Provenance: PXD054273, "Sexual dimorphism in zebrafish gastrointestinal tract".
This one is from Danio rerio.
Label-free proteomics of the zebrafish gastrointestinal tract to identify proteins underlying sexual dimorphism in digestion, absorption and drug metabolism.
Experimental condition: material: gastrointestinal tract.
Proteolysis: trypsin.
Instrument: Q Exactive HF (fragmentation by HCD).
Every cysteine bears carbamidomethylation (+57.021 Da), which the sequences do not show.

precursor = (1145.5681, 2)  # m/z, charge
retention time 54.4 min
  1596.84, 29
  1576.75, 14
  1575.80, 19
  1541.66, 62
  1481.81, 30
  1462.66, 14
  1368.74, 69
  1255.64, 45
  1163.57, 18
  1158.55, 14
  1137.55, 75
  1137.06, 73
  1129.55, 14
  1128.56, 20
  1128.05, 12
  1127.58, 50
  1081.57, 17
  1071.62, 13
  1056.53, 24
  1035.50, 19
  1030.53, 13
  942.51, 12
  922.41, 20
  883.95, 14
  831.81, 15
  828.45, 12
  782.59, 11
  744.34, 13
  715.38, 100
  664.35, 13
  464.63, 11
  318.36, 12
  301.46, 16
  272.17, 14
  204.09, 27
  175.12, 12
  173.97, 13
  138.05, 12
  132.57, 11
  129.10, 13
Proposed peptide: GKSEYEDILQANNLPSSATPR - secure, 98%
Mods: none | Chemical formula: C97H156N28O36 | Precursor error: -0.9 ppm | Matched intensity: 54% | Bonds covered: 11 of 20 | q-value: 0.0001 | Measured neutral mass: 2289.122 Da
Explained peaks: y_1 175.12 | y_2 272.17 | y_7 715.38 | y_8 828.45 | b_8 922.41 | y_9 942.51 | b_9 1035.50 | y_10 1056.53 | y_11 1127.58 | precursor-NH3(2+) 1137.06 | b_10 1163.57 | y_12 1255.64 | y_13 1368.74 | b_13 1462.66 | y_14 1481.81 | y_15 1596.84